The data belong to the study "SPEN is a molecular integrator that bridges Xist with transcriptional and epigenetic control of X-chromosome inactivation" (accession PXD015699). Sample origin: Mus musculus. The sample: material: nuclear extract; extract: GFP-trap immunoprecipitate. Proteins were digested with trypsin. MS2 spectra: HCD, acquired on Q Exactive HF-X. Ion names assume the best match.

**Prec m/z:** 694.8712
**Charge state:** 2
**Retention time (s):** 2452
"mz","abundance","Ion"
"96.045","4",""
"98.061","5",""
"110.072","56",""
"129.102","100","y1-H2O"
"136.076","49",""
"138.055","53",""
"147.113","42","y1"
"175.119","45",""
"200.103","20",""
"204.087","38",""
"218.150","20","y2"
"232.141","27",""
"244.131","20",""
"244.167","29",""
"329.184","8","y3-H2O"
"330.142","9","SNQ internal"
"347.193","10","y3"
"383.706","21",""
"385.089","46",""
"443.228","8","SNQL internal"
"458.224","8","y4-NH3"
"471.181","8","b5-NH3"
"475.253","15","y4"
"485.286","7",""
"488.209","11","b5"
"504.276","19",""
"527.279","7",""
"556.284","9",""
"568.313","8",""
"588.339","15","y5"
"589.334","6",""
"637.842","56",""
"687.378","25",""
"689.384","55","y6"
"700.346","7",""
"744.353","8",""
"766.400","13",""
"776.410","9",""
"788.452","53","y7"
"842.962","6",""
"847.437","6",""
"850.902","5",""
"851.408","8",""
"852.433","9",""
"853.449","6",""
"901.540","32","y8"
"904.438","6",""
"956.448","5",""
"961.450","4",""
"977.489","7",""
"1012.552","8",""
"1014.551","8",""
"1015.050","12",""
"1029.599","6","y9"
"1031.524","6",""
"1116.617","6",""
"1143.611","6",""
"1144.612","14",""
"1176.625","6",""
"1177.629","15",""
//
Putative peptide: ASSNQLVTLQEAK (confident)
Calculated mass: 1387.7307 Da
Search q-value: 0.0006
Protein: Enhancer of polycomb homolog 2 (Epc2, Q8C0I4)
Protein's organism: Mus musculus
Order taken from the database: A1-N4